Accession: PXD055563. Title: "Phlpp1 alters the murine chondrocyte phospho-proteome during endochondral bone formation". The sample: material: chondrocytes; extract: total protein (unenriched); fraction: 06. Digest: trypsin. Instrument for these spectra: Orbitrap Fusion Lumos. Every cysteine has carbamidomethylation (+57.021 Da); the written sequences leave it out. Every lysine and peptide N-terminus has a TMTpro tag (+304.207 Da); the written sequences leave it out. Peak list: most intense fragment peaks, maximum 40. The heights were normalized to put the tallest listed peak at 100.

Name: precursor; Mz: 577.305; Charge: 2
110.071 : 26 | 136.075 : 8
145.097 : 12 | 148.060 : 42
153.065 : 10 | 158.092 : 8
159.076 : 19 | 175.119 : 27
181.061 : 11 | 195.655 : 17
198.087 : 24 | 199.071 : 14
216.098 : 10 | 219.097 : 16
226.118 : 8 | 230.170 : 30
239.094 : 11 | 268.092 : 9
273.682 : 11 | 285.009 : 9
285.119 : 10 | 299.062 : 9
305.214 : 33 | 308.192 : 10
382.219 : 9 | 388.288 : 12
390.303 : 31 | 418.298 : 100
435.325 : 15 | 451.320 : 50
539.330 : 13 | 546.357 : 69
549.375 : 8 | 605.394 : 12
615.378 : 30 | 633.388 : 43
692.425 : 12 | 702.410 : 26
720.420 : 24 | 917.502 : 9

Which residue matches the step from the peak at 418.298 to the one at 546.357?
The residue matching the gap of 128.059 is glutamine (Q), residue mass 128.059.

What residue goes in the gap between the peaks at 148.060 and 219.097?
A difference of 71.037 is observed; it matches alanine (A), residue mass 71.037.

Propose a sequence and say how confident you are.
#1 IQSSQSAE [secure]

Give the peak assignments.
y1: 148.06
SA internal: 159.08
QS-H2O internal: 198.09
QS internal: 216.10
y2: 219.10
cleaved tag: 305.21
a1: 390.30
b1: 418.30
b2: 546.36
a3: 605.39
b3-H2O: 615.38
b3: 633.39
a4: 692.43
b4-H2O: 702.41
b4: 720.42
b6-H2O: 917.50

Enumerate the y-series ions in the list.
y1 and y2.

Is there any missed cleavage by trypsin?
None.